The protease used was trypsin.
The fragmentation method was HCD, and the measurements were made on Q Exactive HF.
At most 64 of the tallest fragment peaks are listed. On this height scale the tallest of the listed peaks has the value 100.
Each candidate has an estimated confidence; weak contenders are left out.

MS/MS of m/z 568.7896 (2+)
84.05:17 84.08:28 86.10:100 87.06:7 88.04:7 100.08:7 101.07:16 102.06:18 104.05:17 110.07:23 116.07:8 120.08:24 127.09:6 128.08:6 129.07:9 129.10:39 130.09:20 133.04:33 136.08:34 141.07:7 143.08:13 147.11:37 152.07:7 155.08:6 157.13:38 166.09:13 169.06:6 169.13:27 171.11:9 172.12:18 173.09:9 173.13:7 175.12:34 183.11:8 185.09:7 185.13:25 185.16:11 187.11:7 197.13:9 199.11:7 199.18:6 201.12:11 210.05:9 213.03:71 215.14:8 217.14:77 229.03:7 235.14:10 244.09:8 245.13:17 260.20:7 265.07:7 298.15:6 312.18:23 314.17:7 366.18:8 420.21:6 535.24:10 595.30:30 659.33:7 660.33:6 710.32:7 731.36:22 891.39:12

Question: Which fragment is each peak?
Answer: y1+ 175.12, y2+ 312.18, y5+ 595.30, y5++ 298.15, y6+ 710.32, b2+ 185.13, b3+ 314.17, a2+ 157.13, imm(E-H2O) 84.05, imm(L/I) 86.10, imm(D) 88.04, imm(E) 102.06, imm(H) 110.07

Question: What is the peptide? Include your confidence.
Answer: AIEIDPADHR
Confidence: good, 95%

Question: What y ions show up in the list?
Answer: y1, y2, y5 and y6.

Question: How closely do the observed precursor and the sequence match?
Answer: The error is +2.2 ppm, given a calculated m/z of 568.7884.